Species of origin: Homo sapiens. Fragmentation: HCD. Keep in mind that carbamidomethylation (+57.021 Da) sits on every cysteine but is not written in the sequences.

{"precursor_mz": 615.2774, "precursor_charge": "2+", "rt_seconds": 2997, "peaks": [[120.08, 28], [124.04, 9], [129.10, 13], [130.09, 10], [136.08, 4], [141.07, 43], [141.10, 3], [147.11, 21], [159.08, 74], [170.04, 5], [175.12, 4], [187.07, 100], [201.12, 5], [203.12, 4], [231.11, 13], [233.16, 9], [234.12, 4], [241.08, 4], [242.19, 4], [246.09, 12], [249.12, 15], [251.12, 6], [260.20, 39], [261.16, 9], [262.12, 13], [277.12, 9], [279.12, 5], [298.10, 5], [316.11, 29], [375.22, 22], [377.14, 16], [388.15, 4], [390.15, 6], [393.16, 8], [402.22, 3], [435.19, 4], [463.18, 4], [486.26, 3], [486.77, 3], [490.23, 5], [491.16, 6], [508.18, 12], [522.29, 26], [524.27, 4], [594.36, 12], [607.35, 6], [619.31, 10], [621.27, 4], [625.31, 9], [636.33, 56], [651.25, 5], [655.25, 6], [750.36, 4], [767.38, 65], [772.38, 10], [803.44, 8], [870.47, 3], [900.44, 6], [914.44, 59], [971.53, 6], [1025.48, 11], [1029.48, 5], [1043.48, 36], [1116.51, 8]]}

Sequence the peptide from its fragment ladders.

The neutral mass is 1228.540 Da for the 2+ precursor at m/z 615.2774.

Start at 19.018 (water plus a proton) and follow the y series from the C-terminus:
y1 147.11: +128.09 = K
y2 260.20: +113.09 = L/I
y3 375.22: +115.02 = D
y4 522.29: +147.07 = F
y5 636.33: +114.04 = N
y6 767.38: +131.05 = M
y7 914.44: +147.06 = F
y8 1043.48: +129.04 = E
Subtracting the last y ion from MH+: 186.07 = a mass that would fit W, or A + D, or E + G

b ions read from the N-terminal end; the starting point is a proton (1.007):
b 187.07: +186.06 = a mass that would fit W, or A + D, or E + G
b 316.11: +129.04 = E
b 463.18: +147.07 = F

From these steps alone: <gap 186.06>EFMNFDLK. Each L may be isoleucine.

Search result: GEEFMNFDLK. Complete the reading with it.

Gap 186.06 -> GE (186.064)
Its calculated mass is 1228.543 Da, and the precursor gives 1228.540.

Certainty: 0.99
Ions assigned:
y(1) 147.11
y(2) 260.20
y(3) 375.22
y(4) 522.29
y(5) 636.33
y(6) 767.38
y(7) 914.44
y(8) 1043.48
b(2) 187.07
b(3) 316.11
b(4) 463.18
y(1)-H2O 129.10
y(1)-NH3 130.09
y(2)-H2O 242.19
y(5)-NH3 619.31
y(8)-H2O 1025.48
b(3)-H2O 298.10
a(2) 159.08
a(4) 435.19
int NF-CO 234.12
int MN 246.09
int EF-CO 249.12
int FM-CO 251.12
int NF 262.12
int EF 277.12
int FM 279.12
int NFD 377.14
int FMN 393.16
int NFDL 490.23
int MNFD 508.18
imm(F) 120.08